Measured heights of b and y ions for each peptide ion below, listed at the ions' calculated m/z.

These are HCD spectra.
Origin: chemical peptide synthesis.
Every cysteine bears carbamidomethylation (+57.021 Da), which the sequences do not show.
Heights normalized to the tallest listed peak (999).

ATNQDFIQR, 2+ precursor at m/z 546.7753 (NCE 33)
- 173.092 | 220 "b2"
- 175.119 | 498 "y1"
- 287.135 | 46 "b3"
- 303.178 | 469 "y2"
- 403.711 | 30 "y6²⁺"
- 415.194 | 28 "b4"
- 416.262 | 415 "y3"
- 460.733 | 42 "y7²⁺"
- 511.257 | 35 "y8²⁺"
- 530.221 | 19 "b5"
- 563.330 | 787 "y4"
- 678.357 | 999 "y5"
- 806.416 | 604 "y6"
- 920.458 | 693 "y7"
- 1021.506 | 32 "y8"

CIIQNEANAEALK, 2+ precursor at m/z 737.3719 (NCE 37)
- 147.113 | 164 "y1"
- 260.197 | 129 "y2"
- 274.122 | 999 "b2"
- 331.234 | 204 "y3"
- 387.206 | 147 "b3"
- 460.277 | 140 "y4"
- 515.265 | 17 "b4"
- 531.314 | 142 "y5"
- 645.357 | 150 "y6"
- 716.394 | 201 "y7"
- 829.387 | 15 "b7"
- 845.436 | 110 "y8"
- 959.479 | 241 "y9"
- 1087.538 | 101 "y10"
- 1200.622 | 131 "y11"

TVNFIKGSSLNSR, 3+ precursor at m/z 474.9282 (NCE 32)
- 175.119 | 38 "y1"
- 188.601 | 3 "y3²⁺"
- 201.123 | 269 "b2"
- 262.151 | 33 "y2"
- 315.166 | 49 "b3"
- 376.194 | 148 "y3"
- 424.733 | 360 "y8²⁺"
- 462.235 | 15 "b4"
- 481.275 | 151 "y9²⁺"
- 489.278 | 56 "y4"
- 554.809 | 127 "y10²⁺"
- 576.310 | 93 "y5"
- 611.831 | 569 "y11²⁺"
- 661.365 | 62 "y12²⁺"
- 663.342 | 121 "y6"
- 720.363 | 999 "y7"
- 847.467 | 3 "b8"
- 848.458 | 628 "y8"
- 934.499 | 6 "b9"
- 961.543 | 170 "y9"
- 1108.611 | 7 "y10"

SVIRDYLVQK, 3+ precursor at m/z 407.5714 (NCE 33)
- 147.113 | 999 "y1"
- 187.108 | 468 "b2"
- 275.171 | 440 "y2"
- 374.240 | 421 "y3"
- 487.324 | 118 "y4"
- 517.803 | 986 "y8²⁺"
- 567.338 | 119 "y9²⁺"
- 571.320 | 424 "b5"
- 734.383 | 337 "b6"
- 847.467 | 203 "b7"

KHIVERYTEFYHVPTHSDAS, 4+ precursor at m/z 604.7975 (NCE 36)
- 106.050 | 293 "y1"
- 127.087 | 14 "b3³⁺"
- 177.087 | 157 "y2"
- 203.124 | 19 "b5³⁺"
- 266.161 | 198 "b2"
- 357.656 | 86 "y7²⁺"
- 379.245 | 76 "b3"
- 407.190 | 20 "y8²⁺"
- 435.231 | 41 "b10³⁺"
- 475.720 | 78 "y9²⁺"
- 514.288 | 38 "b8²⁺"
- 516.205 | 337 "y5"
- 535.272 | 218 "b12³⁺"
- 568.295 | 65 "b13³⁺"
- 578.809 | 258 "b9²⁺"
- 617.253 | 101 "y6"
- 634.328 | 32 "b15³⁺"
- 652.343 | 789 "b10²⁺"
- 679.982 | 27 "y17³⁺"
- 714.305 | 999 "y7"
- 717.676 | 41 "y18³⁺"
- 733.875 | 829 "b11²⁺"
- 747.368 | 52 "b18³⁺"
- 802.404 | 268 "b12²⁺"
- 813.374 | 168 "y8"
- 851.939 | 75 "b13²⁺"
- 1156.611 | 41 "b9"
- 1303.679 | 47 "b10"
- 1466.743 | 35 "b11"

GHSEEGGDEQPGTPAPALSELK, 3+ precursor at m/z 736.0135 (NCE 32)
- 147.113 | 51 "y1"
- 195.088 | 209 "b2"
- 260.197 | 99 "y2"
- 282.120 | 77 "b3"
- 327.628 | 7 "b7²⁺"
- 379.226 | 201 "y7²⁺"
- 385.141 | 45 "b8²⁺"
- 389.239 | 19 "y3"
- 411.162 | 84 "b4"
- 414.745 | 18 "y8²⁺"
- 449.662 | 81 "b9²⁺"
- 463.271 | 137 "y9²⁺"
- 476.271 | 120 "y4"
- 513.795 | 31 "y10²⁺"
- 540.205 | 178 "b5"
- 562.218 | 15 "b11²⁺"
- 589.356 | 67 "y5"
- 590.729 | 10 "b12²⁺"
- 590.832 | 106 "y12²⁺"
- 597.226 | 86 "b6"
- 641.253 | 30 "b13²⁺"
- 654.248 | 117 "b7"
- 660.393 | 54 "y6"
- 757.445 | 731 "y7"
- 769.275 | 387 "b8"
- 828.483 | 127 "y8"
- 898.317 | 275 "b9"
- 925.535 | 999 "y9"
- 1026.376 | 524 "b10"
- 1026.583 | 51 "y10"
- 1083.604 | 82 "y11"
- 1180.657 | 250 "y12"
- 1281.498 | 37 "b13"
- 1449.588 | 5 "b15"